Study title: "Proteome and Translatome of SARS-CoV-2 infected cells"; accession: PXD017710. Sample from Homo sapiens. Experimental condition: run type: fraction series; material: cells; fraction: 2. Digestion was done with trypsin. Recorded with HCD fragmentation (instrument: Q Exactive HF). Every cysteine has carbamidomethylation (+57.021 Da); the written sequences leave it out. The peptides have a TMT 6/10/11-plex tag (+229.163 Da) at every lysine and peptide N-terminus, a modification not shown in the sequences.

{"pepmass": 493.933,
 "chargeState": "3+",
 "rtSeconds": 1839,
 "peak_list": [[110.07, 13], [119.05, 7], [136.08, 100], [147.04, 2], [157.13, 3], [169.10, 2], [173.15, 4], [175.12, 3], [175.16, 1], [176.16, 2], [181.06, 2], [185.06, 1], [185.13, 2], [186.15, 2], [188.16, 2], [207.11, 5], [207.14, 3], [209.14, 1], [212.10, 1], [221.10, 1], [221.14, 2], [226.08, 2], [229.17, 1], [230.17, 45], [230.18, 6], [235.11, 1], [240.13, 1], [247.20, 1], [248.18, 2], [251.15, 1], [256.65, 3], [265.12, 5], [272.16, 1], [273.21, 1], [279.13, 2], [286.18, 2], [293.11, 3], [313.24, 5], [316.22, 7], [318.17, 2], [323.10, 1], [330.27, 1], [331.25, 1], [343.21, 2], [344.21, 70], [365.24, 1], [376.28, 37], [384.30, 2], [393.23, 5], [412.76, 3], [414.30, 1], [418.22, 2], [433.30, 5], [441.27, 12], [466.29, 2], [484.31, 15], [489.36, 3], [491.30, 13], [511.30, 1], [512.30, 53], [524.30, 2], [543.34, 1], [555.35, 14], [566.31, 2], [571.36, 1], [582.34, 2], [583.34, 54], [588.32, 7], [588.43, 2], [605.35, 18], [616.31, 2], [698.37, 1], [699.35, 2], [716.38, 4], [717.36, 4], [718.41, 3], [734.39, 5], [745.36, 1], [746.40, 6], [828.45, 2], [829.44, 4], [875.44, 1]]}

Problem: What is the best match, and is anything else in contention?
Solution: NPAAYENDK - very strong, 99%

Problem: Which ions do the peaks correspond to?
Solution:
| m/z | ion |
|---|---|
| 376.28 | y1 |
| 491.30 | y2 |
| 605.35 | y3 |
| 734.39 | y4 |
| 344.21 | b1 |
| 441.27 | b2 |
| 512.30 | b3 |
| 583.34 | b4 |
| 746.40 | b5 |
| 875.44 | b6 |
| 588.32 | y3-NH3 |
| 716.38 | y4-H2O |
| 717.36 | y4-NH3 |
| 566.31 | b4-NH3 |
| 316.22 | a1 |
| 484.31 | a3 |
| 555.35 | a4 |
| 718.41 | a5 |
| 169.10 | internal-PA |
| 207.11 | internal-AY-CO |
| 235.11 | internal-AY |
| 240.13 | internal-PAA |
| 265.12 | internal-YE-CO |
| 293.11 | internal-YE |
| 136.08 | Imm-Y |
| 230.17 | intact tag |

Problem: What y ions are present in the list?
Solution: y1, y2, y3 and y4.

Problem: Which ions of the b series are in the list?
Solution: b1, b2, b3, b4, b5 and b6.

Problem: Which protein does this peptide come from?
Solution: Cytochrome b-c1 complex subunit 8 (UQCRQ, O14949), residues 74 to 82.